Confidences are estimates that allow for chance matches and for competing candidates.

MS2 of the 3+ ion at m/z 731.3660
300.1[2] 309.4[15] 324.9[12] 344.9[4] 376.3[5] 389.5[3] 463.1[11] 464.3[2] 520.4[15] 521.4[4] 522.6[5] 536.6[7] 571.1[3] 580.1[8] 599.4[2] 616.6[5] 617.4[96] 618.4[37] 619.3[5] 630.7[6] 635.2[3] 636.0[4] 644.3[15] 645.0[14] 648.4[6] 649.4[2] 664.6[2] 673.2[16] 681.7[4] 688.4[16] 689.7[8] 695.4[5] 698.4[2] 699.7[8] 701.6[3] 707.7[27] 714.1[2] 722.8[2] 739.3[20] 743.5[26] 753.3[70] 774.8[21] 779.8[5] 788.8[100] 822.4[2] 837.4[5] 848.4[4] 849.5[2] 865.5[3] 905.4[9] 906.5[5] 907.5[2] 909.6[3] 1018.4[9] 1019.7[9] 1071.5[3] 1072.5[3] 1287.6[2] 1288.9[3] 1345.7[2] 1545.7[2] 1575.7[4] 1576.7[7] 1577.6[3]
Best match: (tmt)-RFDEFFSEGC(cam)APGSK(tmt)
Confidence: 99%
Molecular formula: C92[13C]8H148N22[15N]2O29S
Share of listed intensity explained: 64%
Bonds covered: 10 of 14
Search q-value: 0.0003
Specificity: one end was not made by the enzyme
Fragment matches: 309.4: y4++ | 324.9: b3++ | 344.9: y5++ | 376.3: y1 | 389.5: b4++ | 463.1: b5++ or y2 | 520.4: y3 | 521.4: y3 iso1 | 599.4: y4-H2O | 617.4: y4 | 618.4: y4 iso1 | 644.3: b8++ | 648.4: b3 | 649.4: b3 iso1 | 673.2: b9++ | 688.4: y5 | 753.3: b10++ | 788.8: b11++ | 848.4: y6 | 849.5: y6 iso1 | 865.5: b13++ | 905.4: y7 | 1071.5: b6 | 1287.6: b8 | 1575.7: b11

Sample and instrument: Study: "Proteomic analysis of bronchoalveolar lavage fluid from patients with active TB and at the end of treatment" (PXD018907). The sample was prepared from Homo sapiens. The sample: material: bronchoalveolar lavage fluid supernatant; mixed groups: active TB pretreatment and end of treatment in one TMT set; extract: albumin and IgG depleted, C18 StageTip fractionated peptides; fraction: fraction 5. Peptides were generated by digestion with trypsin. Run on Orbitrap Fusion Lumos, fragmented with CID. Expect fragment mass errors of up to 0.5 m/z.